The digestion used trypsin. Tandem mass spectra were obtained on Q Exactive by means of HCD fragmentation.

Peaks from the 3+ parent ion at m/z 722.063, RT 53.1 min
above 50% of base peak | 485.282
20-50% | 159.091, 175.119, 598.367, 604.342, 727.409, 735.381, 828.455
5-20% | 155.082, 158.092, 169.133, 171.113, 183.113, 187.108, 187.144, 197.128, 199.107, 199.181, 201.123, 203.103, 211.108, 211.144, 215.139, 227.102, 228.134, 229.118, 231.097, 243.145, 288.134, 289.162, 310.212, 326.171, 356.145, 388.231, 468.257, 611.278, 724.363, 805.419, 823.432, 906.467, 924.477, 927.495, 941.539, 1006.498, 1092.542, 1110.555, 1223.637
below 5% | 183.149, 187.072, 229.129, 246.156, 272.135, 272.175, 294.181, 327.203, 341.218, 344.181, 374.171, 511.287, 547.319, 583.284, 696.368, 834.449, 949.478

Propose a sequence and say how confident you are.
EVSTGHIVTWLLTEIPVGGR (prob. 0.99)

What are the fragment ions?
{"158.092": "y(1)-NH3", "159.091": "imm(W)", "169.133": "PV-CO internal", "175.119": "y(1)", "183.149": "IP-CO internal", "187.108": "VS internal", "187.144": "LT-CO internal", "197.128": "PV internal", "201.123": "a(2)", "203.103": "TE-CO internal", "211.108": "b(2)-H2O", "211.144": "IP internal", "215.139": "LT internal", "229.118": "b(2)", "231.097": "TE internal", "243.145": "y(5)++", "272.135": "y(3)-NH3", "288.134": "TW internal", "289.162": "y(3)", "310.212": "IPV internal", "326.171": "LTE-H2O internal", "344.181": "LTE internal", "388.231": "y(4)", "468.257": "y(5)-NH3", "485.282": "y(5)", "583.284": "a(6)", "598.367": "y(6)", "611.278": "b(6)", "696.368": "a(7)", "724.363": "b(7)", "727.409": "y(7)", "805.419": "b(8)-H2O", "823.432": "b(8)", "828.455": "y(8)", "906.467": "b(9)-H2O", "924.477": "b(9)", "941.539": "y(9)", "1092.542": "b(10)-H2O", "1110.555": "b(10)", "1223.637": "b(11)"}
Likely interfering peptide: VQVTTPEEYLGDVMGSITAR (3+), giving b(2) 228.134, y(2) 246.156, b(3) 327.203, y(5) 547.319, y(6) 604.342, y(7) 735.381, y(8) 834.449, y(9) 949.478, y(10) 1006.498